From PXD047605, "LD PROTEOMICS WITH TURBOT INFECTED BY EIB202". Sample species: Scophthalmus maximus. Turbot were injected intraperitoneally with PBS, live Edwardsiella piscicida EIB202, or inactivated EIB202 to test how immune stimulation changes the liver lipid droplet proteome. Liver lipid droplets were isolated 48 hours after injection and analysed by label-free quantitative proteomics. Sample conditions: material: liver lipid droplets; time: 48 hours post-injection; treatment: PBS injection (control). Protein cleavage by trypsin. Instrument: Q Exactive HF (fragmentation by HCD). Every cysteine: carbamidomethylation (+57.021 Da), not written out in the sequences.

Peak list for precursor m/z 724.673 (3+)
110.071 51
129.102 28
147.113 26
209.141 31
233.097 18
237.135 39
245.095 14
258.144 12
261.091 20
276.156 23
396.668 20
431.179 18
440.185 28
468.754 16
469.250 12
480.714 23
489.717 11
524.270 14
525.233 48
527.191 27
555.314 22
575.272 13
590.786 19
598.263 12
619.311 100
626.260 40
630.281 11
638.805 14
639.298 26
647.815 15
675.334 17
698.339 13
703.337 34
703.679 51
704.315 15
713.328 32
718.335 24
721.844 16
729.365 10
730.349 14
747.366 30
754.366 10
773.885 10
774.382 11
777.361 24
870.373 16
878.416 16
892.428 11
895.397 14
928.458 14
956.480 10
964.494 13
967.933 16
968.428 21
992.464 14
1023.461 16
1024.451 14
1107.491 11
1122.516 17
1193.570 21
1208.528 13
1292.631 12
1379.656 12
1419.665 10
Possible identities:
1. MEEHVKPLTDNMQPM(+15.99)VEK | confident
Mods: oxidation on M15; Calculated mass: 2171.0061 Da; Matched intensity: 55%; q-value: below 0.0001; Protein match: Putative type-4 ice-structuring protein-like (LOC118291851, A0A2U9CZM5); Location: 86-103; Taxon: Scophthalmus maximus; Order not shown by the fragments: M1-E2, E3-H4, P7-L8, P14-V16
Ion assignments: 619.311 [y5], 110.071 [immonium H], 626.260 [b5], 713.328 [b12++], 747.366 [y6], 129.102 [y1-H2O], 527.191 [b4], 639.298 [b11-NH3++], 147.113 [y1], 777.361 [b13++], 276.156 [y2], 555.314 [y5-CH4SO], 261.091 [b2], 590.786 [b10++], 233.097 [a2], 878.416 [y7], 647.815 [b11++], 704.315 [b12-H2O++], 730.349 [y6-NH3], 928.458 [y8-CH4SO], 524.270 [b9-H2O++], 992.464 [y8], 638.805 [b11-H2O++], 245.095 [internal PM(+15.99)], 964.494 [b8], 1208.528 [y10], 258.144 [y2-H2O], 598.263 [a5], 774.382 [y13++ iso1], 1107.491 [y9], 729.365 [y6-H2O], 956.480 [y16++], 754.366 [b6], 773.885 [y13++]
Probably mixed in: HVSDDTHSVAVQSQMSWEK (3+, m/z 724.33): 237.135 [b2], 895.397 [y7], 1023.461 [y8], 1193.570 [y10], 1292.631 [y11], 1379.656 [y12]